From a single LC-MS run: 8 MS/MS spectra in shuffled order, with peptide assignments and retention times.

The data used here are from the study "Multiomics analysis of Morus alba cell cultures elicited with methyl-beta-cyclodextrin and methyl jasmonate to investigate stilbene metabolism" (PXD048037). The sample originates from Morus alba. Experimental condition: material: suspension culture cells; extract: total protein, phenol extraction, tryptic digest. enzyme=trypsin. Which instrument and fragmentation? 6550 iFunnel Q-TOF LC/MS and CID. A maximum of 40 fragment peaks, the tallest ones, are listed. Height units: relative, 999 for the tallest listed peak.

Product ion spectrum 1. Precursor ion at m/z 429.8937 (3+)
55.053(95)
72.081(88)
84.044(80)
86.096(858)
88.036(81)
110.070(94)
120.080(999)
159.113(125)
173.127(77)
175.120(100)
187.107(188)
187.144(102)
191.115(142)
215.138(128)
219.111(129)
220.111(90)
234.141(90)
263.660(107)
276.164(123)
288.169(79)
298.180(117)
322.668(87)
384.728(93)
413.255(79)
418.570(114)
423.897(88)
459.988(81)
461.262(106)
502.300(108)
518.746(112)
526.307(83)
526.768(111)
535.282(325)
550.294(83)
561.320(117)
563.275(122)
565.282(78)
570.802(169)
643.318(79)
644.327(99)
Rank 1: FASVDLELHTR (prob. 0.99)
Annotation:
imm. F 120.080
imm. L/I 86.096
y9^2 535.282
internal SV 187.107
y10^2 570.802
a2 191.115
b2 219.111
internal SV-CO 159.113
y2 276.164
y9-NH3^2 526.768
y4^2 263.660
y1 175.120
imm. H 110.070
y6^2 384.728
precursor-H2O^3 423.897
imm. V 72.081
y4 526.307
imm. E-H2O 84.044
RT (min): 54.1

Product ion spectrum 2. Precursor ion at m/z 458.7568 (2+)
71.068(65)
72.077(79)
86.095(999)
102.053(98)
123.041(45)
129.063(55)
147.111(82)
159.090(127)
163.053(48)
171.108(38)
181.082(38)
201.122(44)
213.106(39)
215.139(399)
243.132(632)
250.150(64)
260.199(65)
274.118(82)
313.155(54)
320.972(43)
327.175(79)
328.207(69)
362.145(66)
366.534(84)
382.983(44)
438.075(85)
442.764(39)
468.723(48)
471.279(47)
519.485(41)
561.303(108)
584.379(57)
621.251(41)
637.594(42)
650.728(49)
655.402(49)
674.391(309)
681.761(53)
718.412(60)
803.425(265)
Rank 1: IEIDWIK (prob. 0.90)
Annotation:
imm. L/I 86.095
b2 243.132
a2 215.139
y5 674.391
y6 803.425
imm. W 159.090
y4 561.303
imm. E 102.053
y1 147.111
y2 260.199
RT (min): 68.8

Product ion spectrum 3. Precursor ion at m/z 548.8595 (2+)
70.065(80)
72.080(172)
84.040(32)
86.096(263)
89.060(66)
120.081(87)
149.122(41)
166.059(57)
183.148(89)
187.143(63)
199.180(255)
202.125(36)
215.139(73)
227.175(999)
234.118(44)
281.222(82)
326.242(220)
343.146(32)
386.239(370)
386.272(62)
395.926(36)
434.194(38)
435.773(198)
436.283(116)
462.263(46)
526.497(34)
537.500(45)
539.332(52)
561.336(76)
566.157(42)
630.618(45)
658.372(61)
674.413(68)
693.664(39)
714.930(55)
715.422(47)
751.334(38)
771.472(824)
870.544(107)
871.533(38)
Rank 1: LLVPLVSSLR (prob. 0.99)
Annotation:
b2 227.175
y7 771.472
y7^2 386.239
imm. L/I 86.096
a2 199.180
b3 326.242
y8^2 435.773
imm. V 72.080
y8 870.544
imm. P 70.065
y5 561.336
y6 674.413
y4 462.263
RT (min): 85.1

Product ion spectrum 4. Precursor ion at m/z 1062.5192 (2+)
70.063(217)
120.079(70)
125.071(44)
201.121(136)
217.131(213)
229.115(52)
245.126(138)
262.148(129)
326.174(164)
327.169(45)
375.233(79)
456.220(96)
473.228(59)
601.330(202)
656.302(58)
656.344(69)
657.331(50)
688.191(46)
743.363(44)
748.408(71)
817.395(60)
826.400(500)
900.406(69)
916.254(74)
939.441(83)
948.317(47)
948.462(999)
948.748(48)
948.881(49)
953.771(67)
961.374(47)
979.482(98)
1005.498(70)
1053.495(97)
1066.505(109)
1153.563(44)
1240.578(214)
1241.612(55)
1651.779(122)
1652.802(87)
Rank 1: DIPFPNSLSSSGSSFPELSR (prob. 0.99)
Annotation:
y18^2 948.462
y16^2 826.400
imm. P 70.063
y12 1240.578
y5 601.330
b3 326.174
y2-NH3 245.126
a2 201.121
y2 262.148
y16 1651.779
y10 1066.505
y9 979.482
precursor-H2O^2 1053.495
internal PFPN 456.220
y18-H2O^2 939.441
y3 375.233
y6 748.408
imm. F 120.079
y16-H2O^2 817.395
b2 229.115
y11 1153.563
RT (min): 85.4

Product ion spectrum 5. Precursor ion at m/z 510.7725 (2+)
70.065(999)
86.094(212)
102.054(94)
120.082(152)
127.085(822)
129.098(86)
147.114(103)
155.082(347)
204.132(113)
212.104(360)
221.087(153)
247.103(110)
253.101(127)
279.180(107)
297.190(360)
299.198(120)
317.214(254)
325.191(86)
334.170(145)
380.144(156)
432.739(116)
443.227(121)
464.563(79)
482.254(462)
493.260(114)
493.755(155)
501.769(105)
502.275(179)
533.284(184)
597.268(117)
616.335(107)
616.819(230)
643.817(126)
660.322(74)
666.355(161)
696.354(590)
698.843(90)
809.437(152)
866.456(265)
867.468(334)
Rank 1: GPGLYTDIGK (prob. 0.99)
Annotation:
imm. P 70.065
a2 127.085
y6 696.354
y9^2 482.254
a4 297.190
b3 212.104
b2 155.082
y8 866.456
y3 317.214
imm. L/I 86.094
y5 533.284
internal YTD 380.144
y7 809.437
y2 204.132
precursor-H2O^2 501.769
y1 147.114
b4 325.191
RT (min): 41.2

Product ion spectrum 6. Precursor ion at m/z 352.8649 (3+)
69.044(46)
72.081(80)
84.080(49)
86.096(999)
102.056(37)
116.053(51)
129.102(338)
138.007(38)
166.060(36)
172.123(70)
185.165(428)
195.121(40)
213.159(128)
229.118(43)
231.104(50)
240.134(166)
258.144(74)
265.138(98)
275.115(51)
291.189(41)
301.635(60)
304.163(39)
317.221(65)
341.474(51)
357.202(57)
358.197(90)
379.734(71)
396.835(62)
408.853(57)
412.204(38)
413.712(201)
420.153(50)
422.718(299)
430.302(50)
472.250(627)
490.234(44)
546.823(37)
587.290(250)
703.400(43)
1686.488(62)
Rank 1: IVEKPWER (prob. 0.99)
Annotation:
imm. L/I 86.096
y7^2 472.250
a2 185.165
y6^2 422.718
y4 587.290
y6-H2O^2 413.712
internal EK-H2O 240.134
b2 213.159
y5^2 358.197
imm. V 72.081
internal EK 258.144
imm. K-NH3 84.080
y3 490.234
internal VE 229.118
y2 304.163
RT (min): 29.2

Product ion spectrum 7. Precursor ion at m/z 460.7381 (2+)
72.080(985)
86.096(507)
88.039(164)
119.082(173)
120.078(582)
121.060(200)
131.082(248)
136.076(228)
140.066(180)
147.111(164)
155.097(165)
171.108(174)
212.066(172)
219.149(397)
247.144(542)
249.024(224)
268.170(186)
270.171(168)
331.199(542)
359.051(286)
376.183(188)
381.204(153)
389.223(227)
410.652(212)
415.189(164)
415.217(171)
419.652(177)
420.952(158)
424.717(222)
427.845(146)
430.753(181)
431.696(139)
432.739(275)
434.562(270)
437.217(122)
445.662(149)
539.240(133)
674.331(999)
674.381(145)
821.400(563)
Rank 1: VFEVDPSK (prob. 0.98)
Annotation:
y6 674.331
imm. V 72.080
imm. F 120.078
y7 821.400
y3 331.199
b2 247.144
a2 219.149
b3 376.183
imm. D 88.039
y1 147.111
RT (min): 33.1

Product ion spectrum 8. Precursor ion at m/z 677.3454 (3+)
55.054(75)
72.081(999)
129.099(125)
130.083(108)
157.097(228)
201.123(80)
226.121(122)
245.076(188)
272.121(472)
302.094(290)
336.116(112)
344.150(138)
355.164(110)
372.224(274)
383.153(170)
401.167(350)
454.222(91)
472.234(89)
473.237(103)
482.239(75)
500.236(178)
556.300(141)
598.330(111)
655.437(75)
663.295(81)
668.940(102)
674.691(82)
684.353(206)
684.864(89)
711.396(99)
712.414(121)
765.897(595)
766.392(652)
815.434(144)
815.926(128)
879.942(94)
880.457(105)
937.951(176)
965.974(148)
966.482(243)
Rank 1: VGDEVYGDINEKPLEPQK (prob. 0.99)
Annotation:
imm. V 72.081
y13^2 iso1 766.392
y13^2 765.897
b3 272.121
b4 401.167
y3 372.224
y17^2 iso1 966.482
b2 157.097
y12^2 684.353
internal DE 245.076
b5 500.236
b4-H2O 383.153
y17^2 965.974
y14^2 815.434
internal YGD 336.116
y10^2 598.330
y6 711.396
y15^2 879.942
b6 663.295
RT (min): 48.9